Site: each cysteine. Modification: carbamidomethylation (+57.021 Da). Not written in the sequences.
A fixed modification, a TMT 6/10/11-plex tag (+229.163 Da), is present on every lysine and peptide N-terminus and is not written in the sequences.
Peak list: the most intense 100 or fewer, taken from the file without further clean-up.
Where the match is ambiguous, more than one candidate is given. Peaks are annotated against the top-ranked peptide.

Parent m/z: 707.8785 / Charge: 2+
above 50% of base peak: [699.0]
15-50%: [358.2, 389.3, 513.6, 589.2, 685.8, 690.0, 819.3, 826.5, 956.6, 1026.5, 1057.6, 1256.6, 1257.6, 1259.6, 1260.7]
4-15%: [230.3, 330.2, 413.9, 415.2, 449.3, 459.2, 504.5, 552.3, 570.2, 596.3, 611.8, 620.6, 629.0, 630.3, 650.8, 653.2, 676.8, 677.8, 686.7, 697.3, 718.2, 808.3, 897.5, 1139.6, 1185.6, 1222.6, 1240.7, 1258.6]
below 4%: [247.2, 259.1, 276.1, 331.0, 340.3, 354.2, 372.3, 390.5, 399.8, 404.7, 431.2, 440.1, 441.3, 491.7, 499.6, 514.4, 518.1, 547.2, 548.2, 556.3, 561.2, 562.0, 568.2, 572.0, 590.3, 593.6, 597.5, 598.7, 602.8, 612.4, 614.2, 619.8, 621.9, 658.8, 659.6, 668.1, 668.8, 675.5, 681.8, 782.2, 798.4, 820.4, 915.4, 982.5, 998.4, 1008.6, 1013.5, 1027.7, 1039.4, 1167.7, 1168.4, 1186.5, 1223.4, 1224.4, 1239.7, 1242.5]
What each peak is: y2-NH3 at 259.1 | a1 at 330.2 | b1 at 358.2 | y3 at 389.3 | a2 at 431.2 | b2 at 459.2 | y4 at 518.1 | y5 at 589.2 | y5 M+1 at 590.3 | b3 at 596.3 | b4 at 697.3 | p-H2O^2 at 699.0 | a5 at 798.4 | b5-H2O at 808.3 | y7 at 819.3 | y7 M+1 at 820.4 | b5 at 826.5 | b6 at 897.5 | y8 at 956.6 | b7 at 1026.5 | b7 M+1 at 1027.7 | y9 at 1057.6 | b8 at 1139.6 | b9-H2O at 1222.6 | b9-H2O M+1 at 1223.4 | b9 at 1240.7
Call: QTHTEAELTR
Certainty: firm, 99%
Theoretical neutral mass: 1413.7415 Da | Mass error: +0.7 ppm | Bonds covered: 9 of 9 | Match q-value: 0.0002 | From protein: Uncharacterized protein (PAPYR_6897, A0ABQ8UGV2) | Neutral mass: 1413.742 Da | Order not shown by the fragments: none

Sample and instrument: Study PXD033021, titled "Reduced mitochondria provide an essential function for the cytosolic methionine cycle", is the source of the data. Material from Paratrimastix pyriformis was analysed. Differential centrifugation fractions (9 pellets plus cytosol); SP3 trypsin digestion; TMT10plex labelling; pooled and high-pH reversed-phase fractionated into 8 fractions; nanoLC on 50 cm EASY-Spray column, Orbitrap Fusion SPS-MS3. Conditions of this sample: material: cells; tmt channels: differential centrifugation subcellular fractions (LOPIT). The protease used was trypsin. Instrument: Orbitrap Fusion; fragmentation: CID. Fragment masses are of low resolution, good to about 0.5 m/z.